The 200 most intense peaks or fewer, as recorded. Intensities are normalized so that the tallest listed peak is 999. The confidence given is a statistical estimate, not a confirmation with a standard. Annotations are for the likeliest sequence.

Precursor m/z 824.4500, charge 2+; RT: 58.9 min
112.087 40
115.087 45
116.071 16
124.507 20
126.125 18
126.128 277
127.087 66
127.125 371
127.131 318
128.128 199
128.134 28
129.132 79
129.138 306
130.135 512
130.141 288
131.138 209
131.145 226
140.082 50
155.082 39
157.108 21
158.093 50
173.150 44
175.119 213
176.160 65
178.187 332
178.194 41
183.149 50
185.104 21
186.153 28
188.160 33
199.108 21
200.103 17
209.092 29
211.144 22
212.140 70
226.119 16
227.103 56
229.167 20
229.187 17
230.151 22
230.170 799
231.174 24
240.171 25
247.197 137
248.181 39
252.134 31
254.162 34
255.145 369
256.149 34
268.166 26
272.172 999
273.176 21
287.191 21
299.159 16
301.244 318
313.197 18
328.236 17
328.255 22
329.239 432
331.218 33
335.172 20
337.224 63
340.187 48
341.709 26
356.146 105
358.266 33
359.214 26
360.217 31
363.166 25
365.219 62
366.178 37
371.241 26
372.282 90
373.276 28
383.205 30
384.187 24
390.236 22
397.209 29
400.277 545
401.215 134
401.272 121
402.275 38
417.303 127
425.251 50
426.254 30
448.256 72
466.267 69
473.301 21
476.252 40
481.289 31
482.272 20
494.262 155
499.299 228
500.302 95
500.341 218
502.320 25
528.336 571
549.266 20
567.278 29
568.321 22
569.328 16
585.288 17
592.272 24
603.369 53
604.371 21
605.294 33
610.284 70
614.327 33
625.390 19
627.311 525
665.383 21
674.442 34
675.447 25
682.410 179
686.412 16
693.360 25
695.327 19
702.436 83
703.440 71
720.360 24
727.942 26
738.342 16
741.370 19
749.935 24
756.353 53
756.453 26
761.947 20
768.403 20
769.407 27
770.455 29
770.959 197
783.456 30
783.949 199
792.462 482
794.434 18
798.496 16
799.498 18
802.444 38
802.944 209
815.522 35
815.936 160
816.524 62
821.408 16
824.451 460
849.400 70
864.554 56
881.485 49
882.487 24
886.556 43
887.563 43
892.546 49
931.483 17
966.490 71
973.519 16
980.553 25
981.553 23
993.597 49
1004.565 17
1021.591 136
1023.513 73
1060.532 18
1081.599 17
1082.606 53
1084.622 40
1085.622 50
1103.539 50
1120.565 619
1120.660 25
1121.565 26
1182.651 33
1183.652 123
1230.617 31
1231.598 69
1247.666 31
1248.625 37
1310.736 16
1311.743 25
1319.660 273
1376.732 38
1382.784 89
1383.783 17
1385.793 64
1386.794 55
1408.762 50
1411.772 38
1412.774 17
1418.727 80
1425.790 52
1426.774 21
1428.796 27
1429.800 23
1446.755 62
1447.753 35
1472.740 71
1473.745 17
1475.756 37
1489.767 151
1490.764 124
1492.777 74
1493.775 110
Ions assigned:
  112.09 imm R-NH3
  126.13 tag reporter
  126.13 tag reporter
  127.09 PG-CO internal
  127.13 tag reporter
  127.13 tag reporter
  128.13 tag reporter
  128.13 tag reporter
  129.13 tag reporter
  129.14 tag reporter
  130.14 tag reporter
  130.14 tag reporter
  131.14 tag reporter
  131.15 tag reporter
  155.08 PG internal
  157.11 y1-H2O
  158.09 y1-NH3
  175.12 y1
  183.15 PL-CO internal
  199.11 EP-CO internal
  200.10 AQ internal
  209.09 EP-H2O internal
  211.14 PL internal
  226.12 QP internal
  227.10 EP internal
  230.17 intact tag
  231.17 intact tag 13C
  252.13 PGP internal
  254.16 y2-H2O
  255.15 y2-NH3
  256.15 y2-NH3 13C
  268.17 GPL internal
  272.17 y2
  273.18 y2 13C
  301.24 a1
  329.24 b1
  340.19 PLE internal
  356.15 EPE internal
  365.22 PGPL internal
  372.28 a2
  383.21 y3-H2O
  384.19 y3-NH3
  397.21 GPLE internal
  400.28 b2
  401.22 y3
  494.26 PGPLE internal
  500.34 a3
  528.34 b3
  610.28 y5-NH3
  625.39 b4
  627.31 y5
  665.38 b5-NH3
  682.41 b5
  695.33 PLEPEE internal
  738.34 y6-H2O
  756.35 y6
  815.94 parent-NH3++
  824.45 parent++
  864.55 a7
  892.55 b7
  966.49 y8
  993.60 a8
  1004.57 b8-NH3
  1021.59 b8
  1023.51 y9
  1103.54 y10-NH3
  1120.57 y10
  1121.57 y10 13C
  1230.62 y11-H2O
  1231.60 y11-NH3
  1248.63 y11
  1319.66 y12
  1376.73 b11
Putative peptide: (tmt)-VAQPGPLEPEEPR [99%]
Modified residues: a TMT 6/10/11-plex tag on the N-terminus
Formula: C70[13C]4H119N18[15N]O23
Monoisotopic mass: 1646.8831 Da
Mass error: +1.4 ppm
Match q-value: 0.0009
From protein: DDRGK domain-containing protein 1 (DDRGK1, Q96HY6)
Protein positions: 47-59
Observed mass: 1646.885 Da

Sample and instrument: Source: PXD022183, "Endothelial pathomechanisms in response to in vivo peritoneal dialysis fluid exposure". Sample from Homo sapiens. The study examines how exposure to conventional glucose-based peritoneal dialysis fluid changes the proteome of peritoneal vascular endothelium. Omental arterioles were micro-dissected from biopsies of children on peritoneal dialysis and of age-matched controls with normal renal function, then compared by TMT multiplexed proteomics; a parallel in vitro endothelial cell model tested dialysis fluid with and without alanyl-glutamine. Digestion of the proteins employed trypsin. Instrument: Q Exactive (fragmentation by HCD).